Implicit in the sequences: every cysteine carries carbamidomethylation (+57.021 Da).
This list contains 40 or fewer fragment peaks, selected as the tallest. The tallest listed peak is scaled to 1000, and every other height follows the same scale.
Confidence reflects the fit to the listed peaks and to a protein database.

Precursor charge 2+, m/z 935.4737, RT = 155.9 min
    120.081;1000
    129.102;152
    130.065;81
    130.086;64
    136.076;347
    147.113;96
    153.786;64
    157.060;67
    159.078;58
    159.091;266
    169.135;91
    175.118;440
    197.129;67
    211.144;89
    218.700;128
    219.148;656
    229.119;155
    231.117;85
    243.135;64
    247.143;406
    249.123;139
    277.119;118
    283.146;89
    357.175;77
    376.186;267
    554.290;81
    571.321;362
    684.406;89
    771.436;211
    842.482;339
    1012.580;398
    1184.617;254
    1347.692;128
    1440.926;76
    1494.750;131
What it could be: {"FVEFYGDGLASLPLADR": 0.99}
Calculated mass: 1868.9309 Da; Error: +1.1 ppm; Cleavages seen: 10 of 16; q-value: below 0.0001; Protein match: Aconitate hydratase (acnA, B4EW11); Location: 284-300; Species: Proteus mirabilis; Order taken from the database: F1-V2, G6-D7, G8-L9, P13-D16
Fragment assignments: Imm-F at 120.081, a2 at 219.148, y1 at 175.118, b2 at 247.143, y10 at 1012.580, y5 at 571.321, Imm-Y at 136.076, y8 at 842.482, b3 at 376.186, y12 at 1184.617, y7 at 771.436, int. VE at 229.119, int. EF-28 at 249.123, y14 at 1494.750, y13 at 1347.692, int. EF at 277.119, int. LP at 211.144, y6 at 684.406, y5-17 at 554.290, int. DGLA at 357.175, int. AS at 159.078

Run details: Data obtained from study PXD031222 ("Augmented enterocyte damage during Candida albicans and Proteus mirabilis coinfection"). Species in the dataset: Candida albicans and Proteus mirabilis HI4320. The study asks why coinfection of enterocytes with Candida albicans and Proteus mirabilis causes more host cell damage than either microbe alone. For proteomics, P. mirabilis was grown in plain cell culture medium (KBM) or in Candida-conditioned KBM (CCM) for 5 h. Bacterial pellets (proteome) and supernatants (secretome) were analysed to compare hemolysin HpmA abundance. Experimental condition: strain: HI4320; medium: KBM cell culture medium; treatment: none (unconditioned medium); time: 5 h. Protein digestion was performed with trypsin. Data were collected on Q Exactive HF.